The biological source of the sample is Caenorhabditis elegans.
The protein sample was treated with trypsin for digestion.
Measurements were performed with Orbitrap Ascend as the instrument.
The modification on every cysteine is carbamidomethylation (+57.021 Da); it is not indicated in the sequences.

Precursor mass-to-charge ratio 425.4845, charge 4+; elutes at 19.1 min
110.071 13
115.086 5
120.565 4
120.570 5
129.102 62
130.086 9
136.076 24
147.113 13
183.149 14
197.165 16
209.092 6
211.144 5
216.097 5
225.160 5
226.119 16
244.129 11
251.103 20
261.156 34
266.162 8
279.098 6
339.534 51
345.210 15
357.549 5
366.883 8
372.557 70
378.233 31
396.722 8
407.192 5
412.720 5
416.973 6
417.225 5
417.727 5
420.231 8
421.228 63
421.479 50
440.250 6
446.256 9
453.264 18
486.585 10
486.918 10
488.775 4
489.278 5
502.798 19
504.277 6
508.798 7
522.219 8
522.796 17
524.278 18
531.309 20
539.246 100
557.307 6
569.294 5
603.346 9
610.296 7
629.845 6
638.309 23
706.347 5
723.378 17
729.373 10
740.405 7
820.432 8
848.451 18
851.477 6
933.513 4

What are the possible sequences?
KLSQEHKPLVDYNK, firm

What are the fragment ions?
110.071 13 H immonium
115.086 5 ?
120.565 4 ?
120.570 5 ?
129.102 62 y_1-H2O
130.086 9 y_1-NH3
136.076 24 Y immonium
147.113 13 y_1
183.149 14 internal-PL-CO
197.165 16 ?
209.092 6 ?
211.144 5 internal-PL
216.097 5 internal-SQ
225.160 5 b_2-NH3
226.119 16 ?
244.129 11 y_2-NH3
251.103 20 internal-DY-CO
261.156 34 y_2
266.162 8 internal-HK
279.098 6 internal-DY
339.534 51 ?
345.210 15 ?
357.549 5 ?
366.883 8 ?
372.557 70 ?
378.233 31 ?
396.722 8 ?
407.192 5 y_3-NH3
412.720 5 ?
416.973 6 ?
417.225 5 ?
417.727 5 b_7-NH3^2+
420.231 8 ?
421.228 63 prec-NH3^4+
421.479 50 prec-NH3^4+ isotope
440.250 6 b_4-NH3
446.256 9 ?
453.264 18 ?
486.585 10 y_12^3+
486.918 10 y_12^3+ isotope
488.775 4 y_8^2+
489.278 5 y_8^2+ isotope
502.798 19 ?
504.277 6 ?
508.798 7 ?
522.219 8 y_4-NH3
522.796 17 b_9-NH3^2+
524.278 18 y_13^3+
531.309 20 b_9^2+
539.246 100 y_4
557.307 6 y_9^2+
569.294 5 b_5-NH3
603.346 9 ?
610.296 7 ?
629.845 6 b_11-NH3^2+
638.309 23 y_5
706.347 5 b_6-NH3
723.378 17 b_6
729.373 10 y_12^2+
740.405 7 ?
820.432 8 ?
848.451 18 y_7
851.477 6 b_7
933.513 4 ?

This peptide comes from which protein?
Zinc finger protein sdc-3 (sdc-3, P34706), residues 1879 to 1892.

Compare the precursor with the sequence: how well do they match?
The m/z calculates to 425.4848, so the error is -0.7 ppm.